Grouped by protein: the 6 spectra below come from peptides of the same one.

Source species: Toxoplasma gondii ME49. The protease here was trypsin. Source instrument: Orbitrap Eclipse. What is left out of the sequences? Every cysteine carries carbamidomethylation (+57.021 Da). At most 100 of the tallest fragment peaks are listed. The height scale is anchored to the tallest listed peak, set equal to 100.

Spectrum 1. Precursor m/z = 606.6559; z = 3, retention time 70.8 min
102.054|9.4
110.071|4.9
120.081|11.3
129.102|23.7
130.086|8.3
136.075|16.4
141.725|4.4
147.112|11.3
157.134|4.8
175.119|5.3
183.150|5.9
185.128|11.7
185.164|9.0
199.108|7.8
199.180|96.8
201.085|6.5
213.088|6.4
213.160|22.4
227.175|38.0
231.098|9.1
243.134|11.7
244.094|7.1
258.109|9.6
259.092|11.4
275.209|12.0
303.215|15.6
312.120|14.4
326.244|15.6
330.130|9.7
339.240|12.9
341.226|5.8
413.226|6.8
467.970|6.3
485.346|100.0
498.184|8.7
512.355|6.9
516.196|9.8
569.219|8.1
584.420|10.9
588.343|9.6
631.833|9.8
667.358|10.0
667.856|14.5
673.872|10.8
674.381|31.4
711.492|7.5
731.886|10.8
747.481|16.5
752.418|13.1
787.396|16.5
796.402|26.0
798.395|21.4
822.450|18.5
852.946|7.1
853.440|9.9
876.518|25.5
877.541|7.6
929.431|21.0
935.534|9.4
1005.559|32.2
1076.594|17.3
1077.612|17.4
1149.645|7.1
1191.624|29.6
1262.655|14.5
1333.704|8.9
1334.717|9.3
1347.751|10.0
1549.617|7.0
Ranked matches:
* LLEEAADAEEYVPLKK - secure
Annotation:
- y1, 147.112
- y2, 275.209
- y4, 485.346
- y5, 584.420
- y6, 747.481
- y7, 876.518
- y8, 1005.559
- y9, 1076.594
- y10, 1191.624
- y11, 1262.655
- y11(2+), 631.833
- y12, 1333.704
- y12(2+), 667.358
- y13(2+), 731.886
- y14(2+), 796.402
- y15(2+), 852.946
- b2, 227.175
- y1-H2O, 129.102
- y1-NH3, 130.086
- y14-H2O(2+), 787.396
- a2, 199.180
- internal-EE-CO, 231.098
- internal-LE, 243.134
- internal-AAD, 258.109
- internal-EE, 259.092
- internal-EEA-H2O, 312.120
- internal-EEA, 330.130
- internal-PLK, 339.240
- E immonium, 102.054
- Y immonium, 136.075
- y12(2+) 13C, 667.856
- y12 13C, 1334.717

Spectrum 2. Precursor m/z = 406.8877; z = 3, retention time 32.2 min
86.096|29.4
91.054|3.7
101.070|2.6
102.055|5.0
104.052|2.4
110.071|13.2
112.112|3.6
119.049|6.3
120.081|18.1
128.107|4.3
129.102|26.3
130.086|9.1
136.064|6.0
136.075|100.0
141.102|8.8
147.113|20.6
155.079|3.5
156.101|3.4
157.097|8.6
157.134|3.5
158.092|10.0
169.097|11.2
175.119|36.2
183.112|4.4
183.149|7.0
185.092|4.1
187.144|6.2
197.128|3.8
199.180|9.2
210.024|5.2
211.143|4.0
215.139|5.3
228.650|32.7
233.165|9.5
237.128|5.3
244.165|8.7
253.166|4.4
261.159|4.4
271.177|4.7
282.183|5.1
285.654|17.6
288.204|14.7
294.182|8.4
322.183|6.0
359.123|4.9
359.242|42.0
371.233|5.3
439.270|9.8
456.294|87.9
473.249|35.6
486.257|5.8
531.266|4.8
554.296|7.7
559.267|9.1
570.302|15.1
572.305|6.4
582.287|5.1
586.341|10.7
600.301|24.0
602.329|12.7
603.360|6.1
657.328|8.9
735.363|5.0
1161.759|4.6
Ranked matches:
* KLEDGGYPALR - secure
Annotation:
- y1, 175.119
- y2, 288.204
- y3, 359.242
- y4, 456.294
- y4(2+), 228.650
- b3, 371.233
- b4, 486.257
- b6, 600.301
- y1-NH3, 158.092
- y2-NH3, 271.177
- y4-NH3, 439.270
- y5-NH3, 602.329
- b6-H2O, 582.287
- a6, 572.305
- internal-PA-CO, 141.102
- internal-PA, 169.097
- internal-PAL, 282.183
- internal-EDGG, 359.123
- L/I immonium, 86.096
- E immonium, 102.055
- Y immonium, 136.075

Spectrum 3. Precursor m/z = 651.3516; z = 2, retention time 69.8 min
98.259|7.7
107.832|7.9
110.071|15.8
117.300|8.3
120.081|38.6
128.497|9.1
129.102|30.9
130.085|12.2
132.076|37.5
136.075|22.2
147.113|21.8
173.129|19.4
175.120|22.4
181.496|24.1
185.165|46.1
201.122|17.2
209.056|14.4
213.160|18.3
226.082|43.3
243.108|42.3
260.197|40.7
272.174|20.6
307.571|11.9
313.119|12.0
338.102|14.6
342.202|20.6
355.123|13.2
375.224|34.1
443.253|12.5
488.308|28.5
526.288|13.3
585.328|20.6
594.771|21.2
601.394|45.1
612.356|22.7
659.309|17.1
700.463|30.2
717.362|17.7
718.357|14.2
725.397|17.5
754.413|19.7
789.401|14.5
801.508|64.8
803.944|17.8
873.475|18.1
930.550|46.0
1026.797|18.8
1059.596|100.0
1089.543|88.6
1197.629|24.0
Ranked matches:
* NQEETVLLDLK - secure
Annotation:
- y1, 147.113
- y2, 260.197
- y3, 375.224
- y4, 488.308
- y5, 601.394
- y6, 700.463
- y7, 801.508
- y8, 930.550
- y9, 1059.596
- b2, 243.108
- y1-H2O, 129.102
- y1-NH3, 130.085
- y10-H2O(2+), 585.328
- b2-NH3, 226.082
- b3-NH3, 355.123
- internal-TV-CO, 173.129
- internal-VL-CO, 185.165
- internal-TV, 201.122
- internal-VL, 213.160
- internal-LLD, 342.202
- internal-ETVL, 443.253

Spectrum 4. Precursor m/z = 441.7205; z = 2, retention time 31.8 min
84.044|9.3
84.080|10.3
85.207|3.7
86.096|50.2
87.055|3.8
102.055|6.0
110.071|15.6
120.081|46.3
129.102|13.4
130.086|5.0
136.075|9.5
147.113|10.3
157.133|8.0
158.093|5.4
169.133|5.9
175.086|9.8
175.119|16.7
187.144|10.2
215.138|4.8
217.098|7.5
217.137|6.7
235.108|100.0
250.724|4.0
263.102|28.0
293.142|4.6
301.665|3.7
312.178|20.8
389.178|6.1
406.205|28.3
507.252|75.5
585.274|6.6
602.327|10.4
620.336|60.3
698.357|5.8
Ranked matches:
* DFLTSGSR - secure
Annotation:
- y1, 175.119
- y4, 406.205
- y5, 507.252
- y6, 620.336
- b2, 263.102
- y1-NH3, 158.093
- y4-NH3, 389.178
- y6-H2O, 602.327
- y6-H2O(2+), 301.665
- a2, 235.108
- internal-LT-CO, 187.144
- internal-LT, 215.138
- L/I immonium, 86.096
- F immonium, 120.081

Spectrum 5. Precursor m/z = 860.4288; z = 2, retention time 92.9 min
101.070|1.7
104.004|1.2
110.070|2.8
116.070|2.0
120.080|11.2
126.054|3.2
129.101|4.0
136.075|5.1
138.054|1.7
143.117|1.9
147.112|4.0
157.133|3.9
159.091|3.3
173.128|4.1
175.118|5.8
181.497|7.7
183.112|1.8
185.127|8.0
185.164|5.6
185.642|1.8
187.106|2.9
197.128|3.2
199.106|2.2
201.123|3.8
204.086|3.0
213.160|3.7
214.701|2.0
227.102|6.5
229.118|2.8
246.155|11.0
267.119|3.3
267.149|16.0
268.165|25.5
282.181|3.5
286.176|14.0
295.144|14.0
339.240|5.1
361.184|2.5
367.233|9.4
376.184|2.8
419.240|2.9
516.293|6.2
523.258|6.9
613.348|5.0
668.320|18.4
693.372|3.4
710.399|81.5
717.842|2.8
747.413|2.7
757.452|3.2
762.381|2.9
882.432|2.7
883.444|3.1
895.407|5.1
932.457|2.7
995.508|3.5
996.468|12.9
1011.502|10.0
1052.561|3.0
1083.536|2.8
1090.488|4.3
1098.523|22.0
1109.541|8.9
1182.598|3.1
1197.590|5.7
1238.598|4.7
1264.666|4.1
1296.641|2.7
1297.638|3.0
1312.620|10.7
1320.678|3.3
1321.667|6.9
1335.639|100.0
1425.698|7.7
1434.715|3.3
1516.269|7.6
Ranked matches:
* FFIDVSGEDPPPPFR - probable
Annotation:
- y1, 175.118
- y3, 419.240
- y4, 516.293
- y5, 613.348
- y6, 710.399
- y9, 1011.502
- y10, 1098.523
- y11, 1197.590
- y12, 1312.620
- y13, 1425.698
- b2, 295.144
- b4, 523.258
- y6-NH3, 693.372
- a2, 267.149
- internal-FID, 376.184
- F immonium, 120.080

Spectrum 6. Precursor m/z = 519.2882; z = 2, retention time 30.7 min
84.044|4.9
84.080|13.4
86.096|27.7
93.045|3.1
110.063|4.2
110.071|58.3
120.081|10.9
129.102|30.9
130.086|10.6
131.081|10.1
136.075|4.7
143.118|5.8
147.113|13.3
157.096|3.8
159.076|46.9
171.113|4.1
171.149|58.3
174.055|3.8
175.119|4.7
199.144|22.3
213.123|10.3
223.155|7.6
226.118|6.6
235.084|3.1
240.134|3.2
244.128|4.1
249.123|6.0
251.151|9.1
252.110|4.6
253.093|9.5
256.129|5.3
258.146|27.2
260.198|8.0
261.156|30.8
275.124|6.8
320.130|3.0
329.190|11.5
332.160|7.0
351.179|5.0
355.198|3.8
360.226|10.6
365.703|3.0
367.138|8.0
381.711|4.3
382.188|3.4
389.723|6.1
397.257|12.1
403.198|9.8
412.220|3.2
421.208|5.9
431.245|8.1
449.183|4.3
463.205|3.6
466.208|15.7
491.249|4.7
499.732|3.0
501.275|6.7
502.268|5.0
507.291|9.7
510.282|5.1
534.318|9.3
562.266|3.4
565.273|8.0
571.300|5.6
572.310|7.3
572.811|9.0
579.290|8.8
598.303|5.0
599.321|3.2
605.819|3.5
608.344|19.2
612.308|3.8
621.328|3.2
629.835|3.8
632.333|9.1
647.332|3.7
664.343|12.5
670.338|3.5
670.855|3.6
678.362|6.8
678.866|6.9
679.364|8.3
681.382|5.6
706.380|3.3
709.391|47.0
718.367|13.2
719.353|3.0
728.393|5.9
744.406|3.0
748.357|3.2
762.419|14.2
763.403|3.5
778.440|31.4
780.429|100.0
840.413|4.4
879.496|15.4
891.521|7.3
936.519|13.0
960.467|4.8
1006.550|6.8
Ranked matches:
* TGVATTFVNK - probable
Annotation:
- y1, 147.113
- y2, 261.156
- y3, 360.226
- y4, 507.291
- y5, 608.344
- y6, 709.391
- y6(2+), 355.198
- y7, 780.429
- y8, 879.496
- y9, 936.519
- b2, 159.076
- b3, 258.146
- y1-H2O, 129.102
- y1-NH3, 130.086
- y2-NH3, 244.128
- y7-H2O, 762.419
- y7-NH3, 763.403
- y7-H2O(2+), 381.711
- y8-H2O(2+), 431.245
- b3-H2O, 240.134
- b5-H2O, 412.220
- a2, 131.081
- precursor-H2O(2+), 510.282
- internal-ATTF, 421.208
- K-NH3 immonium, 84.080
- F immonium, 120.081

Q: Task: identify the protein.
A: RNA helicase (TGME49_210360, A0A125YWJ2).

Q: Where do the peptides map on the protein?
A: LLEEAADAEEYVPLKK (41-56), FFIDVSGEDPPPPFR (194-208), KLEDGGYPALR (310-320), TGVATTFVNK (556-565), NQEETVLLDLK (566-576), DFLTSGSR (639-646).

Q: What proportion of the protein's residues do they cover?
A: Coverage by residue: 71 of 657 (11%).